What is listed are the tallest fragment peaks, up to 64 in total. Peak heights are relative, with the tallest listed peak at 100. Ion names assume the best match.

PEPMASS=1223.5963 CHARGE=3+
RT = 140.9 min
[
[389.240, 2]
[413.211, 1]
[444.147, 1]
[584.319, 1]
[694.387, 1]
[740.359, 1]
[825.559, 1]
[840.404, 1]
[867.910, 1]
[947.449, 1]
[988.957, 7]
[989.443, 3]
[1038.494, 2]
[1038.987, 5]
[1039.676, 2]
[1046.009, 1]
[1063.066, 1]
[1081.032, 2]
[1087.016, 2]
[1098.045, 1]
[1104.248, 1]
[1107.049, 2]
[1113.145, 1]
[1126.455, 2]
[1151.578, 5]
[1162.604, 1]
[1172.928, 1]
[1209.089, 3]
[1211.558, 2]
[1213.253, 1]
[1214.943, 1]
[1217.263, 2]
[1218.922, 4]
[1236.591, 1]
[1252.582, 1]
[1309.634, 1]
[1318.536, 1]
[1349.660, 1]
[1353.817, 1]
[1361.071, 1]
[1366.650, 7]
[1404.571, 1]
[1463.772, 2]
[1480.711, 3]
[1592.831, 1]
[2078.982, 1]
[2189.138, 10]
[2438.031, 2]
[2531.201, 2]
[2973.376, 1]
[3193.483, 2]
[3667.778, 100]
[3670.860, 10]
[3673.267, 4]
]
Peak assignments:
389.240,y3
694.387,y6
740.359,y13++
988.957,b19++
1038.494,b20++
1038.987,b20++ isotope
1151.578,b22++
1217.263,prec-H2O+++
1252.582,y11
1309.634,b25++
1366.650,y12
1592.831,y14
2531.201,b24
3667.778,prec
First choice: LAAAQADM[Oxidation]ESSKEPGLFDVVIINDSLDQAYAELK as its M+1 isotope (favoured, 65%); LAAAQADM[Oxidation]ESSKEPGLFDVVIIN[Deamidated]DSLDQAYAELK (outside chance, 20%); something unlisted (outside chance, 15%)
Species: Homo sapiens
Observed mass: 3667.767 Da (M+1 peak)

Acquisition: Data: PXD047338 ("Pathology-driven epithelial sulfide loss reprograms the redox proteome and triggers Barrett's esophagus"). Biological source: Homo sapiens. The sample: material: esophageal biopsy. The digest was prepared with trypsin. Spectrometer: timsTOF Pro 2.